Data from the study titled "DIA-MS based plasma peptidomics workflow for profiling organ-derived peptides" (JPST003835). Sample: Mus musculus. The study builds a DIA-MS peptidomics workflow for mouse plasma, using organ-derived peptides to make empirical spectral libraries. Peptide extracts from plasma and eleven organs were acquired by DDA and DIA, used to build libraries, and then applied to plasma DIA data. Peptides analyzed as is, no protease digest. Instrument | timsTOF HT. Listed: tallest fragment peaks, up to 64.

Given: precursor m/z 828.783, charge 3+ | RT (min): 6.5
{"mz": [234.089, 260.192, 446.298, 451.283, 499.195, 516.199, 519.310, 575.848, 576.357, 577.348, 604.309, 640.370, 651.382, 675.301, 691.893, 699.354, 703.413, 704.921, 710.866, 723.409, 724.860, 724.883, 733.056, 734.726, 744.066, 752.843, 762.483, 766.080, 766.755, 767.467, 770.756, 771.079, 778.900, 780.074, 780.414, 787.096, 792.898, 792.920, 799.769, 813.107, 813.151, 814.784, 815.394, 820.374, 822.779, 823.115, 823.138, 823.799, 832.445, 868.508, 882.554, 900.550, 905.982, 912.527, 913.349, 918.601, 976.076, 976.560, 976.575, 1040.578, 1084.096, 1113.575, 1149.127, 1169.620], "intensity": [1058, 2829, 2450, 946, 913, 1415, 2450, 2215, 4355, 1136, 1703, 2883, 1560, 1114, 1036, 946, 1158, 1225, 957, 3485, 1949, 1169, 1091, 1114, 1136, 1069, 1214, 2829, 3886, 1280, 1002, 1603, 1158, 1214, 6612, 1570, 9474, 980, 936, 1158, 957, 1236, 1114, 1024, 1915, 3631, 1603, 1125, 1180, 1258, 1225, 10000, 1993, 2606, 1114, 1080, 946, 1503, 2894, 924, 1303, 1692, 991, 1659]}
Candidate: STESEKSAKEKELHPKTQSVLK
Assignment confidence: confident, 99%
Other contenders: none in contention
Modifications: none
Theoretical neutral mass: 2483.3231 Da
Explained intensity: 39%
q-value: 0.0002
Protein: NADH dehydrogenase [ubiquinone] flavoprotein 3, mitochondrial (Ndufv3, Q8BK30)
Protein positions: 36-57
Protein's organism: Mus musculus
Fragment matches:
260.192,y2
446.298,y4
516.199,b5-18
519.310,y9^2
575.848,y10^2
640.370,y11^2
792.898,b14^2
799.769,y21^3
820.374,b8
822.779,precursor-18^3
823.115,precursor-17^3
868.508,y15^2
882.554,y8-18
900.550,y8
976.076,y17^2
1040.578,y18^2
1084.096,y19^2
1169.620,b21^2